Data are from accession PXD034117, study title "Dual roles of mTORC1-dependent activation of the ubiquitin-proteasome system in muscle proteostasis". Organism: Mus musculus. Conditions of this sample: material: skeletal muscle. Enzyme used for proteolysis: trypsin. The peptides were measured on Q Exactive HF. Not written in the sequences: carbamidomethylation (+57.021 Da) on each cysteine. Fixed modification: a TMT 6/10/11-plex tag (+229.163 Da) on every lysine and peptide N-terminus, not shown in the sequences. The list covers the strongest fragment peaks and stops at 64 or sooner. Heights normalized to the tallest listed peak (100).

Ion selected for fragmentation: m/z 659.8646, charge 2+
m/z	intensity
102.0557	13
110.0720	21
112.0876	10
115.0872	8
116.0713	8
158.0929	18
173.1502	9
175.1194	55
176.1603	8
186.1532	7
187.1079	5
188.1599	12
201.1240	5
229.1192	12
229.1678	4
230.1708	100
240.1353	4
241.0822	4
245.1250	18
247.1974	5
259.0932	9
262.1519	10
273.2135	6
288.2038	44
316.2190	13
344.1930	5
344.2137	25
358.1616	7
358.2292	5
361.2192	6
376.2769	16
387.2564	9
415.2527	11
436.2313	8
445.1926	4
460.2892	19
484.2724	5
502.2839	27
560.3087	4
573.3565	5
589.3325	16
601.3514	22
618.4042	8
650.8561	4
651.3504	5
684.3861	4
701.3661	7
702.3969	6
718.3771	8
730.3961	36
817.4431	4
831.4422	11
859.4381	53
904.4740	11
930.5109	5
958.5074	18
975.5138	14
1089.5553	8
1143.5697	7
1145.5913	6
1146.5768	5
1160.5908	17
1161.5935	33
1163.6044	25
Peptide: NASVEEVVSR - 99%
Modifications: only the fixed ones
Calculated mass: 1317.7091 Da
Mass error: +4.2 ppm
Intensity explained: 68%
Bond coverage: 9 of 9
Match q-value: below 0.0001
Source protein: Proline rich basic protein 1 (Prob1, A0A087WR45)
Position in protein: 438-447
Taxon: Mus musculus
Measured neutral mass: 1317.715 Da
Annotation:
m/z 102.0557: immonium E
m/z 112.0876: immonium R-NH3
m/z 158.0929: y1-NH3
m/z 175.1194: y1
m/z 187.1079: internal SV
m/z 201.1240: internal VE-CO
m/z 229.1192: internal VE
m/z 230.1708: cleaved tag
m/z 241.0822: internal EE-H2O
m/z 245.1250: y2-NH3
m/z 259.0932: internal EE
m/z 262.1519: y2
m/z 316.2190: a1
m/z 344.1930: y3-NH3
m/z 344.2137: b1
m/z 358.1616: internal VEE
m/z 361.2192: y3
m/z 387.2564: a2
m/z 415.2527: b2
m/z 445.1926: internal SVEE
m/z 460.2892: y4
m/z 484.2724: b3-H2O
m/z 502.2839: b3
m/z 573.3565: a4
m/z 589.3325: y5
m/z 601.3514: b4
m/z 650.8561: precursor-H2O(2+)
m/z 651.3504: precursor-NH3(2+)
m/z 702.3969: a5
m/z 718.3771: y6
m/z 730.3961: b5
m/z 817.4431: y7
m/z 831.4422: a6
m/z 859.4381: b6
m/z 904.4740: y8
m/z 930.5109: a7
m/z 958.5074: b7
m/z 975.5138: y9